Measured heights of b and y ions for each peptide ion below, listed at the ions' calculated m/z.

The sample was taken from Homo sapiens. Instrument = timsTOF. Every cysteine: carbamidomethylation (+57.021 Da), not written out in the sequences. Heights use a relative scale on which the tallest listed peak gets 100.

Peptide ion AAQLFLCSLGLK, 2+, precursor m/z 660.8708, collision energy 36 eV
271.140 (47)(b3) 317.218 (36)(y3) 384.224 (26)(b4) 430.302 (24)(y4) 517.334 (44)(y5) 531.293 (49)(b5)
677.365 (100)(y6) 790.449 (92)(y7) 937.518 (15)(y8) 1050.602 (26)(y9) 1178.660 (18)(y10)

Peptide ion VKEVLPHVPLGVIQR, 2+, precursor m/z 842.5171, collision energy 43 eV
357.213 (72)(b3) 456.282 (97)(b4) 569.366 (77)(b5) 666.419 (95)(b6) 782.488 (100)(y7) 803.477 (38)(b7)
881.557 (65)(y8) 1018.616 (23)(y9) 1115.668 (88)(y10) 1228.752 (60)(y11)

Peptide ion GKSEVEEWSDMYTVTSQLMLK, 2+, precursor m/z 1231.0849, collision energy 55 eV
391.237 (89)(y3) 501.267 (89)(b5) 630.309 (85)(b6) 632.380 (98)(y5) 759.352 (38)(b7) 820.460 (100)(y7)
945.431 (51)(b8) 1032.463 (85)(b9)

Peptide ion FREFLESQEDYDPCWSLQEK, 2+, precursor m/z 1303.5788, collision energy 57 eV
517.298 (59)(y4) 604.330 (100)(y5) 822.414 (18)(b6) 909.446 (32)(b7) 1047.493 (89)(y8) 1162.520 (51)(y9)

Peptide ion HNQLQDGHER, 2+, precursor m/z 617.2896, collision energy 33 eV
304.162 (100)(y2) 493.252 (40)(b4) 498.242 (55)(y4) 613.269 (74)(y5) 736.337 (84)(b6) 741.327 (40)(y6)
854.411 (48)(y7) 982.470 (60)(y8) 1059.460 (58)(b9) 1096.513 (7)(y9)

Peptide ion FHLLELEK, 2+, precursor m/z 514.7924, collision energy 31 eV
276.155 (75)(y2) 285.135 (86)(b2) 389.239 (45)(y3) 398.219 (49)(b3) 511.303 (69)(b4) 518.282 (43)(y4)
631.366 (100)(y5) 640.345 (89)(b5) 744.450 (76)(y6) 753.429 (46)(b6) 881.509 (31)(y7) 882.472 (76)(b7)